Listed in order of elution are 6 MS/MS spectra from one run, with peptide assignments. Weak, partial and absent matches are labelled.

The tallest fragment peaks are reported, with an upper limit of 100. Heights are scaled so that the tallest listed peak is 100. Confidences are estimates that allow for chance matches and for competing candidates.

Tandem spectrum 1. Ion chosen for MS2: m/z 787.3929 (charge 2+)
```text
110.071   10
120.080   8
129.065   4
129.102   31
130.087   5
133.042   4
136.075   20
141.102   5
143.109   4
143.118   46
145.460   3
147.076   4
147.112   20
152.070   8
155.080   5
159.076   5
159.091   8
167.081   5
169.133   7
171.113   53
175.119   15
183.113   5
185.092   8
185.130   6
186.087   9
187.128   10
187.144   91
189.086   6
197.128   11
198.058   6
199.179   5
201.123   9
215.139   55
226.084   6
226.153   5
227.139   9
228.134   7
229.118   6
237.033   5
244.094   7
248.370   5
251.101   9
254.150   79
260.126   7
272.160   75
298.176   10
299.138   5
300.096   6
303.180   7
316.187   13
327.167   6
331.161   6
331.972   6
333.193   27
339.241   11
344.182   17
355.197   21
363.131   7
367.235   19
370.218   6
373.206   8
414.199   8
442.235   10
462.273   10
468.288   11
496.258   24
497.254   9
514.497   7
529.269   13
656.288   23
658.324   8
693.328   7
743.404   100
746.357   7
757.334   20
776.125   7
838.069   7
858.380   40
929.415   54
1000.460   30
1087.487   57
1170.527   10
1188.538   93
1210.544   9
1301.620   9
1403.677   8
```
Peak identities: 129.102 -> y_1-H2O | 130.087 -> y_1-NH3 | 133.042 -> imm(C(cam)) | 136.075 -> imm(Y) | 143.118 -> a_2 | 147.112 -> y_1 | 159.076 -> int. SA | 159.091 -> imm(W) | 171.113 -> b_2 | 187.144 -> int. IT-CO | 189.086 -> int. TS | 197.128 -> int. IT-H2O | 215.139 -> int. IT | 254.150 -> b_3-H2O | 260.126 -> int. TSA | 272.160 -> b_3 | 298.176 -> int. TIT-H2O | 316.187 -> int. TIT | 331.161 -> int. TSAA | 333.193 -> y_2 | 363.131 -> int. TTC[Carbamidomethyl] | 367.235 -> b_4-H2O | 373.206 -> int. ITSA | 496.258 -> y_3 | 656.288 -> y_4 | 693.328 -> y_12-NH3++ | 757.334 -> y_5 | 858.380 -> y_6 | 929.415 -> y_7 | 1000.460 -> y_8 | 1087.487 -> y_9 | 1170.527 -> y_10-H2O | 1188.538 -> y_10 | 1301.620 -> y_11
First choice: GITITSAATTC[Carbamidomethyl]YWK as its M+1 isotope, confident
Modifications: carbamidomethylation on C11 | Taxon: Pseudoramibacter alactolyticus

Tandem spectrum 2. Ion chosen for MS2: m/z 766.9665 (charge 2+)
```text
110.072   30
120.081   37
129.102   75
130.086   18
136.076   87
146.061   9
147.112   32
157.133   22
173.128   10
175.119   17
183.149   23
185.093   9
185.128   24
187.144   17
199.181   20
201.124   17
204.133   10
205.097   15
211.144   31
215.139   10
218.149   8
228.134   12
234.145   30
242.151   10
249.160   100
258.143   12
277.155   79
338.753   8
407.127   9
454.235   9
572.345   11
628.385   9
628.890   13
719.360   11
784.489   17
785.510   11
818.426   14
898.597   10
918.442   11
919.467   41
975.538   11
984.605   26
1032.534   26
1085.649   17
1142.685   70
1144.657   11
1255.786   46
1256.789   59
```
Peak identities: 129.102 -> y_1-H2O | 130.086 -> y_1-NH3 | 136.076 -> imm(Y) | 147.112 -> y_1 | 157.133 -> int. LA-CO | 173.128 -> int. SL-CO | 183.149 -> int. PL-CO | 185.128 -> int. LA | 201.124 -> int. SL | 211.144 -> int. PL | 234.145 -> y_2 | 249.160 -> a_2 | 277.155 -> b_2 | 628.385 -> y_12++ | 628.890 -> y_12++ 13C | 784.489 -> y_7 | 984.605 -> y_9 | 1085.649 -> y_10 | 1142.685 -> y_11 | 1255.786 -> y_12 | 1256.789 -> y_12 13C
First choice: YLLGTSLARPLISK as its M+1 isotope, confident
Modifications: none | Taxon: Pseudoramibacter alactolyticus

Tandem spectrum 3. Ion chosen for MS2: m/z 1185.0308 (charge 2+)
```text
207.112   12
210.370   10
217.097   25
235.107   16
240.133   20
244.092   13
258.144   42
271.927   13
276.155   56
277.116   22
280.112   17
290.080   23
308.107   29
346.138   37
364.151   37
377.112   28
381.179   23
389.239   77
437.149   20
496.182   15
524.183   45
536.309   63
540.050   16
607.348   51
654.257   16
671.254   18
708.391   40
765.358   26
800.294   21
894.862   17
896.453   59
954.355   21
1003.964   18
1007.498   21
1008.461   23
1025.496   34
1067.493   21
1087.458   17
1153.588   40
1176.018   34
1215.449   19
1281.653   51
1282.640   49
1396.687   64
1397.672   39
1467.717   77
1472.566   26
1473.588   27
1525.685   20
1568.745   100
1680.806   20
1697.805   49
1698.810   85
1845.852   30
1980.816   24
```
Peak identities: 207.112 -> a_2 | 217.097 -> b_2-H2O | 235.107 -> b_2 | 244.092 -> int. DQ | 258.144 -> y_2-H2O | 276.155 -> y_2 | 277.116 -> int. FE | 280.112 -> int. C[Carbamidomethyl]F-CO | 290.080 -> int. EC[Carbamidomethyl] | 308.107 -> int. C[Carbamidomethyl]F | 346.138 -> b_3-H2O | 364.151 -> b_3 | 377.112 -> int. SEC[Carbamidomethyl] | 389.239 -> y_3 | 437.149 -> int. EC[Carbamidomethyl]F | 524.183 -> b_4 | 536.309 -> y_4 | 607.348 -> y_5 | 671.254 -> b_5 | 708.391 -> y_6 | 800.294 -> b_6 | 896.453 -> y_8 | 954.355 -> b_8-H2O | 1007.498 -> y_9-H2O | 1008.461 -> y_9-NH3 | 1025.496 -> y_9 | 1067.493 -> y_18++ | 1153.588 -> y_10 | 1176.018 -> p-NH3++ | 1215.449 -> b_10 | 1281.653 -> y_11 | 1396.687 -> y_12 | 1467.717 -> y_13 | 1568.745 -> y_14 | 1680.806 -> y_15-NH3 | 1697.805 -> y_15 | 1698.810 -> y_15 13C
First choice: FSEC[Carbamidomethyl]FETADQKEGMTAFLEK as its M+1 isotope, confident
Modifications: carbamidomethylation on C4 | Taxon: Pseudoramibacter alactolyticus

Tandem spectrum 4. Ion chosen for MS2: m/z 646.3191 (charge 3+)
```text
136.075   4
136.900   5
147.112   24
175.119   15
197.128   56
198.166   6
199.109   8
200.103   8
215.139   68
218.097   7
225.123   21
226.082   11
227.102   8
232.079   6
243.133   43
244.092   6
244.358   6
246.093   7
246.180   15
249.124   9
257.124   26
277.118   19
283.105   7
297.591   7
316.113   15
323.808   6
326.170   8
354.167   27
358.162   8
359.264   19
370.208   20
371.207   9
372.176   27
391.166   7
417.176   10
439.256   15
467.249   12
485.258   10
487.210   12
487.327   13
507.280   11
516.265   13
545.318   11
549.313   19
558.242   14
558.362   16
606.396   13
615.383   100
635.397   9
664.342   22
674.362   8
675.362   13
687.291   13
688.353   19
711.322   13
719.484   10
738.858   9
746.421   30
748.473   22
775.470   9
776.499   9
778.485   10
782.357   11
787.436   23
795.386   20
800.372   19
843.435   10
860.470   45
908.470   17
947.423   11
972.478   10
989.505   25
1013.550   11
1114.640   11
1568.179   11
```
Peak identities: 147.112 -> y_1 | 200.103 -> int. AQ | 215.139 -> a_2 | 225.123 -> b_2-H2O | 226.082 -> int. EN-H2O | 243.133 -> b_2 | 244.092 -> int. EN | 246.180 -> y_2 | 249.124 -> int. FE-CO | 257.124 -> int. GAQ | 277.118 -> int. FE | 316.113 -> int. EDA | 354.167 -> b_3-H2O | 358.162 -> int. LED | 359.264 -> y_3 | 370.208 -> int. GAQI | 372.176 -> b_3 | 467.249 -> b_4-H2O | 485.258 -> b_4 | 487.327 -> y_4 | 558.362 -> y_5 | 615.383 -> y_6 | 711.322 -> b_6-H2O | 746.421 -> y_7 | 782.357 -> b_7-H2O | 800.372 -> b_7 | 843.435 -> y_8-NH3 | 860.470 -> y_8 | 947.423 -> b_8 | 972.478 -> y_9-NH3 | 989.505 -> y_9
First choice: EIELEDAFENMGAQIVK as its M+1 isotope, tentative; alternatively EIELEDAFENMGAQLVK as its M+1 isotope, tentative
Mass alone cannot separate the I and L versions.

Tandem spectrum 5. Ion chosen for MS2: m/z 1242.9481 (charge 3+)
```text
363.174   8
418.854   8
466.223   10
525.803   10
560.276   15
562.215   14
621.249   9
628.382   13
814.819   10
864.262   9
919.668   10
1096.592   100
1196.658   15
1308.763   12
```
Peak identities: 562.215 -> int. PADYD | 628.382 -> y_5 | 1096.592 -> y_10 | 1308.763 -> y_12
First choice: YGVPFISDLSFDEVDPADYDGILVPGGWAPDKLR as its M+3 isotope, tentative

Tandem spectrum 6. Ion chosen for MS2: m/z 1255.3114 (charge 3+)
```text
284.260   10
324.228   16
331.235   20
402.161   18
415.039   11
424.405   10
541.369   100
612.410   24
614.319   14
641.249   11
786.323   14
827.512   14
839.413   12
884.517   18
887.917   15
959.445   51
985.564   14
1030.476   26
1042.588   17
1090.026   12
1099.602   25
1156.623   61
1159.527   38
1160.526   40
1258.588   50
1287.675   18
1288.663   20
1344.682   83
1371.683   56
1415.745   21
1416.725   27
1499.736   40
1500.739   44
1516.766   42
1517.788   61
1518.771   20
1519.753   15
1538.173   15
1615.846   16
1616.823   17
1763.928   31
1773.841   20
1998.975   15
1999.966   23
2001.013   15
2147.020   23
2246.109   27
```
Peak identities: 324.228 -> int. PII | 331.235 -> y_3 | 402.161 -> int. QGTD | 541.369 -> y_5 | 612.410 -> y_6 | 827.512 -> y_9 | 884.517 -> y_10 | 959.445 -> b_9 | 985.564 -> y_11 | 1030.476 -> b_10 | 1042.588 -> y_12 | 1099.602 -> y_13 | 1156.623 -> y_14 | 1159.527 -> b_11 | 1160.526 -> b_11 13C | 1258.588 -> b_12 | 1287.675 -> y_15 | 1344.682 -> y_16 | 1371.683 -> b_13 | 1415.745 -> y_17 | 1499.736 -> b_14 | 1500.739 -> b_14 13C | 1516.766 -> y_18 | 1615.846 -> y_19 | 1998.975 -> b_19 | 1999.966 -> b_19 13C
First choice: SAEESRDAIAEVIQGTDLLFVTAGMGGGTGSGAAPIIAK as its M+3 isotope, fairly confident
Modifications: none | Taxon: Pseudoramibacter alactolyticus

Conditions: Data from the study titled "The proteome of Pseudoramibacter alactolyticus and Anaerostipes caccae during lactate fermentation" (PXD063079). Organisms in this study: Anaerostipes caccae and Pseudoramibacter alactolyticus. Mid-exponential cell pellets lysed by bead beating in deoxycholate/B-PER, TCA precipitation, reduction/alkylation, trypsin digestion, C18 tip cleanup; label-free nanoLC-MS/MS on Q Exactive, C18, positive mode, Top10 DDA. Recorded for this sample: material: cells; time: mid-exponential phase. Proteins were cut into peptides with trypsin. Instrument used: Q Exactive. Fragmentation used: HCD.